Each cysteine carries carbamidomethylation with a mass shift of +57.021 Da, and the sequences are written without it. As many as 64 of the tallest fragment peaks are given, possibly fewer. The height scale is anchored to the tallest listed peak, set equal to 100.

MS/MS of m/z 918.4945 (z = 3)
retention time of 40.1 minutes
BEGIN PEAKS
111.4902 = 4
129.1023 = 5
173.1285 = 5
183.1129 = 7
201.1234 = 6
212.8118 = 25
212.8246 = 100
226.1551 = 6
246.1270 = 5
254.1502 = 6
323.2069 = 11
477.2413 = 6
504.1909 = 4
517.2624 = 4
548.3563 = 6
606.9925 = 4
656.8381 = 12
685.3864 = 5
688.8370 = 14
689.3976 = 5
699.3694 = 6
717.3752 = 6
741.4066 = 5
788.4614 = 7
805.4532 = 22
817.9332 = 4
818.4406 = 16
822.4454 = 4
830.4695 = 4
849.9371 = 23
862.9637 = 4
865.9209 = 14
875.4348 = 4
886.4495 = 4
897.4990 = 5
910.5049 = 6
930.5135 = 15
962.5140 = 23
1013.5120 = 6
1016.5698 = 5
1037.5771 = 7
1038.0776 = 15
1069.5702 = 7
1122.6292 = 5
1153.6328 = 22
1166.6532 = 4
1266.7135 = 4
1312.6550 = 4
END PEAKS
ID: VTASSGITIPKPPKPPDKPLM[Oxidation]PYM[Oxidation]R
ID confidence: highly likely, 90%
Elemental formula: C124H205N31O35S2
Calculated monoisotopic mass: 2752.4656 Da
Share of listed intensity explained: 37%
Bond coverage: 6 of 24
From protein: SWI/SNF-related matrix-associated actin-dependent regulator of chromatin subfamily E member 1 (SMARCE1, Q969G3)
Location: 51-75
Observed mass: 2752.462 Da
Stretches of unproven order: V1-T2, A3-I7, P10-K11, P12-K14, P15-R25
Ion assignments:
BEGIN PEAKS
111.4902 = 4 "unknown"
129.1023 = 5 "unknown"
173.1285 = 5 "a2"
183.1129 = 7 "b2-H2O"
201.1234 = 6 "b2"
212.8118 = 25 "unknown"
212.8246 = 100 "unknown"
226.1551 = 6 "unknown"
246.1270 = 5 "unknown"
254.1502 = 6 "b3-H2O"
323.2069 = 11 "int. PKP"
477.2413 = 6 "unknown"
504.1909 = 4 "unknown"
517.2624 = 4 "unknown"
548.3563 = 6 "int. PKPPK"
606.9925 = 4 "unknown"
656.8381 = 12 "y11-CH4SO^2+"
685.3864 = 5 "unknown"
688.8370 = 14 "y11^2+"
689.3976 = 5 "b14^2+"
699.3694 = 6 "b8-H2O"
717.3752 = 6 "b8"
741.4066 = 5 "unknown"
788.4614 = 7 "unknown"
805.4532 = 22 "unknown"
817.9332 = 4 "y14-CH4SO^2+"
818.4406 = 16 "unknown"
822.4454 = 4 "unknown"
830.4695 = 4 "b9"
849.9371 = 23 "y14^2+"
862.9637 = 4 "unknown"
865.9209 = 14 "unknown"
875.4348 = 4 "unknown"
886.4495 = 4 "unknown"
897.4990 = 5 "unknown"
910.5049 = 6 "unknown"
930.5135 = 15 "y16-CH4SO^2+"
962.5140 = 23 "y16^2+"
1013.5120 = 6 "unknown"
1016.5698 = 5 "unknown"
1037.5771 = 7 "y18-CH4SO^2+"
1038.0776 = 15 "y18-CH4SO^2+ isotope"
1069.5702 = 7 "y18^2+"
1122.6292 = 5 "unknown"
1153.6328 = 22 "unknown"
1166.6532 = 4 "unknown"
1266.7135 = 4 "unknown"
1312.6550 = 4 "unknown"
END PEAKS

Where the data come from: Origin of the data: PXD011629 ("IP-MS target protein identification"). Sample conditions: material: SDS-PAGE gel band of immunoprecipitate; treatment: immunoprecipitation with monoclonal antibody; extract: antibody pull-down, in-gel digest. Peptides were generated by digestion with trypsin. The experiment used HCD for fragmentation.